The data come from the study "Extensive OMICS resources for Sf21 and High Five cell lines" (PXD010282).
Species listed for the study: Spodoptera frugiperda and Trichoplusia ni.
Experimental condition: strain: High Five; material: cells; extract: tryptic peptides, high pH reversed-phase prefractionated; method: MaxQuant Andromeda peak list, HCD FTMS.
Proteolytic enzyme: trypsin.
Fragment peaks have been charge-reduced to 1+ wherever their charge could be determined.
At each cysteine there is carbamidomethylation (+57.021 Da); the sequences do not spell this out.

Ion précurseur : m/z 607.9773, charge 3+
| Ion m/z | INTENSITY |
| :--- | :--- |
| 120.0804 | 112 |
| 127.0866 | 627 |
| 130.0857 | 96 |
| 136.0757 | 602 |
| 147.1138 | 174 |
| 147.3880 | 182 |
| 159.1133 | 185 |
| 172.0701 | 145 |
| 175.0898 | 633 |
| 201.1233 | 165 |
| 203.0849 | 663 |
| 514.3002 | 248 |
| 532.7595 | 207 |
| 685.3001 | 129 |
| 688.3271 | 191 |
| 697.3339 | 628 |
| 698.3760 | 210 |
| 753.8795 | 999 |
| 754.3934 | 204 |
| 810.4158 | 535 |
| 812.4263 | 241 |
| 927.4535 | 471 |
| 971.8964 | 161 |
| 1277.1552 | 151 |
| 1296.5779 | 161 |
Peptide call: AMLLDLTHDNPSPLER (prob. 99%)
Modifications: none
Theoretical neutral mass: 1820.9091 Da
Bonds covered: 8 of 15
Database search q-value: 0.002
Organism: Trichoplusia ni
Observed mass: 1820.910 Da
Residues the ladder does not order: A1-M2, D5-T7, P11-S12, P13-R16
Marked peaks: 514.3002 [y4], 698.3760 [y6 +PS], 812.4263 [y7 +N], 927.4535 [y8 +D], 532.7595 [y9 2+ +H], 697.3339 [y12 2+ +DLT], 753.8795 [y13 2+ +L], 810.4158 [y14 2+ +L], 203.0849 [b2 +AM], 688.3271 [y12-H2O 2+], 175.0898 [a2]